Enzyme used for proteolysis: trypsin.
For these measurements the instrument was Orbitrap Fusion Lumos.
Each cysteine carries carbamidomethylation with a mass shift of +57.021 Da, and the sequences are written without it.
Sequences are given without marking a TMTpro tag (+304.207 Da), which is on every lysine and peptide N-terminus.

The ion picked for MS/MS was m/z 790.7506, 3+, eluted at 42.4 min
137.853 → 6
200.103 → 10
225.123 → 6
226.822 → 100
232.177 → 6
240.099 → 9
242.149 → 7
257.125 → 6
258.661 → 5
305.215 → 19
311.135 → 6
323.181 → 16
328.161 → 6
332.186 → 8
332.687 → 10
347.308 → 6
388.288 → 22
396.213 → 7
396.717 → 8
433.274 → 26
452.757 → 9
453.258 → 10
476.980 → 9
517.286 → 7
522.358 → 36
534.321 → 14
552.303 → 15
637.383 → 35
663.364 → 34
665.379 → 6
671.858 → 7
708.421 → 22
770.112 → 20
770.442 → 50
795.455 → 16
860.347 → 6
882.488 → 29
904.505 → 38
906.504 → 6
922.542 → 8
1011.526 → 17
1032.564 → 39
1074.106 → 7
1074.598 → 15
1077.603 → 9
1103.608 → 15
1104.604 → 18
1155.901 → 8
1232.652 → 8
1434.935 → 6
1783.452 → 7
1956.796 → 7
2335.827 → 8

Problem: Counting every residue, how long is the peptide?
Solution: 16 residues in total.

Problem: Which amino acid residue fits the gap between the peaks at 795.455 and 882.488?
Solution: Gap 87.033: serine (S), residue mass 87.032.

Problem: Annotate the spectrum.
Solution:
- b6, 1032.564
- b5, 904.505
- y2, 522.358
- y3, 637.383
- b3, 663.364
- y6, 882.488
- b1, 433.274
- y4, 708.421
- intact tag, 305.215
- b7 M+1, 1104.604
- y7, 1011.526
- y5, 795.455
- b7, 1103.608
- b2, 534.321
- internal QAQ, 328.161

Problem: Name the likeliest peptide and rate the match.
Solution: QTEQLQAQQESSADKA
P(correct): 99%

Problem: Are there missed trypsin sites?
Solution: Missed sites: 1, after K15.

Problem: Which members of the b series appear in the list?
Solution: b1, b2, b3, b5, b6 and b7.

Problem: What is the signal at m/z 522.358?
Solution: m/z 522.358 is labelled y2, which refers to the last 2 residues (KA), charge 1+.